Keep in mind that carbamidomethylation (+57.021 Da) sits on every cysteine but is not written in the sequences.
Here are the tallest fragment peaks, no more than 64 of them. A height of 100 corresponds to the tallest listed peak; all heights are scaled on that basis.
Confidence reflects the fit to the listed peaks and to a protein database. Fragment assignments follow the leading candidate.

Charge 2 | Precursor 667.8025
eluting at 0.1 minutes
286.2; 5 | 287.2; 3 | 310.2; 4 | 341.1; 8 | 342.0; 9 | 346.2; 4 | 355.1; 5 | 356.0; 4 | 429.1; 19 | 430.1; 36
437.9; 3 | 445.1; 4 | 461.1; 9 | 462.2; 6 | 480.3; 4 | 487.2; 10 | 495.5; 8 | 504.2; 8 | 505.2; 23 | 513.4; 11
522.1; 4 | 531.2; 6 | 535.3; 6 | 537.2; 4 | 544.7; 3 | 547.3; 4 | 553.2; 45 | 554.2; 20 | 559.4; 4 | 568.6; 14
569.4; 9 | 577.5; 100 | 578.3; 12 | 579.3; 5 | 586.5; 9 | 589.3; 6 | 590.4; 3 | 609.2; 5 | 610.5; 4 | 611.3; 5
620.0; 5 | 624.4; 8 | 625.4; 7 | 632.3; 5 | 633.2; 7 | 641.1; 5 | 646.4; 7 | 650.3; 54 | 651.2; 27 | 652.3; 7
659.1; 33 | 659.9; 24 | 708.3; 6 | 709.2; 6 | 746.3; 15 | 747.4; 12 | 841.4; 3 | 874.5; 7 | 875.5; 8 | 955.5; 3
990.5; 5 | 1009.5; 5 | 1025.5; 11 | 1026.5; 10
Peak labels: 577.5 [b10++], 553.2 [y9++], 659.1 [p-H2O++], 746.3 [y6], 513.4 [b9++], 1025.5 [b9], 461.1 [b4], 874.5 [y7], 708.3 [b6-H2O], 589.3 [b5], 609.2 [y5], 310.2 [y2], 346.2 [b3]
Proposed sequence: TEDDKHNNAKY (confidence 99%)
Mods: none; Calculated mass: 1333.5899 Da; Precursor mass error: +0.4 ppm; Explained intensity: 35%; Bonds covered: 7 of 10; Neutral mass: 1333.590 Da; Order taken from the database: T1-E2, N7-A9

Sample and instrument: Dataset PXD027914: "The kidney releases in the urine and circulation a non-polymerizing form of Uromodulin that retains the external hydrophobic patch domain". This one is from Homo sapiens. For digestion, chymotrypsin was used. Fragmentation mode: CID. Low-resolution MS/MS; allow 0.5 m/z on fragment masses.